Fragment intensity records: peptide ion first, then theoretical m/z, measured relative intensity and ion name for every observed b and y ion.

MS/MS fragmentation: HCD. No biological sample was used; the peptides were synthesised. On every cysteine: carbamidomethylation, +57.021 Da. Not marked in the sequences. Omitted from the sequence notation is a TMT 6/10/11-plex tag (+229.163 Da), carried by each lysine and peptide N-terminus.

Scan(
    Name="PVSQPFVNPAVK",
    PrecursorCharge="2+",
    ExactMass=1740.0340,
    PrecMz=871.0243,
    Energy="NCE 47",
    peaks={327.223: (140, "b1"), 376.276: (819, "y1"), 426.291: (999, "b2"), 475.344: (370, "y2"), 513.323: (879, "b3"), 546.381: (100, "y3"), 641.382: (879, "b4"), 643.434: (569, "y4"), 738.435: (70, "b5"), 757.477: (80, "y5"), 856.545: (40, "y6"), 885.503: (180, "b6"), 984.572: (40, "b7"), 1098.615: (40, "b8")}
)

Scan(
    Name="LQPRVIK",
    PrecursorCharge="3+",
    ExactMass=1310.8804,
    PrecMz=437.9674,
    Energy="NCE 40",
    peaks={245.184: (20, "y2^2"), 343.254: (679, "b1"), 362.737: (300, "b4^2"), 376.276: (999, "y1"), 412.271: (80, "b5^2"), 421.295: (210, "y5^2"), 468.813: (60, "b6^2"), 471.313: (989, "b2"), 485.324: (120, "y6^2"), 489.360: (669, "y2"), 568.366: (70, "b3"), 588.428: (390, "y3")}
)

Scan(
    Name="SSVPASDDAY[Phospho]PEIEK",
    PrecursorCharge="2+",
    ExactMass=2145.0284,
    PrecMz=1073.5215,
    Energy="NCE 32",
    peaks={317.202: (130, "b1"), 376.276: (390, "y1"), 404.234: (360, "b2"), 503.303: (999, "b3"), 505.318: (210, "y2"), 600.355: (30, "b4"), 618.402: (140, "y3"), 671.393: (100, "b5"), 758.425: (50, "b6"), 822.374: (70, "y12^2"), 844.498: (569, "y5"), 873.452: (210, "b7"), 988.478: (270, "b8"), 1059.516: (90, "b9"), 1087.527: (60, "y6"), 1158.565: (230, "y7"), 1273.591: (140, "y8"), 1302.545: (140, "b10"), 1388.618: (30, "y9"), 1475.650: (50, "y10"), 1528.641: (30, "b12"), 1641.725: (40, "b13"), 1643.740: (280, "y12"), 1829.841: (20, "y14")}
)